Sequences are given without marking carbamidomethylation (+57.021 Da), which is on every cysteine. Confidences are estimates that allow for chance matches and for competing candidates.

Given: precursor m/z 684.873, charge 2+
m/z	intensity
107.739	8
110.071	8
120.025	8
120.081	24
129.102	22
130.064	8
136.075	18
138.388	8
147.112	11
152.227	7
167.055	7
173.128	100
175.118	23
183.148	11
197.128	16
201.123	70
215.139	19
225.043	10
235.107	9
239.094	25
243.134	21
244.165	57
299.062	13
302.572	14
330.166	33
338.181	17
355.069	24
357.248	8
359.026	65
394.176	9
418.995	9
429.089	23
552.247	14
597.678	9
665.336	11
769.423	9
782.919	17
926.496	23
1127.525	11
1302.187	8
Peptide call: SLELSAYFTIPK
Match confidence: 99%
Not ruled out: none in contention
Calculated mass: 1367.7337 Da | Bond coverage: 6 of 11 | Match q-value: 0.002 | Observed mass: 1367.731 Da
Fragment matches: Imm-F at 120.081; y1-H2O at 129.102; Imm-Y at 136.075; y1 at 147.112; a2 at 173.128; internal-TI-H2O at 197.128; b2 at 201.123; internal-TI at 215.139; internal-AY at 235.107; internal-LE at 243.134; y2 at 244.165; b3 at 330.166; y3 at 357.248; y8 at 926.496

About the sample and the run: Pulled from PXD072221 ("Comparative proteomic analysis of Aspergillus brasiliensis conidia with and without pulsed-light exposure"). Biological source: Aspergillus brasiliensis CBS 101740. Sample details: strain: CBS 101740; material: conidia; treatment: untreated control; dose: 0 J/cm2. The peptides come from proteins digested with trypsin. Instrument for these spectra: Q Exactive HF.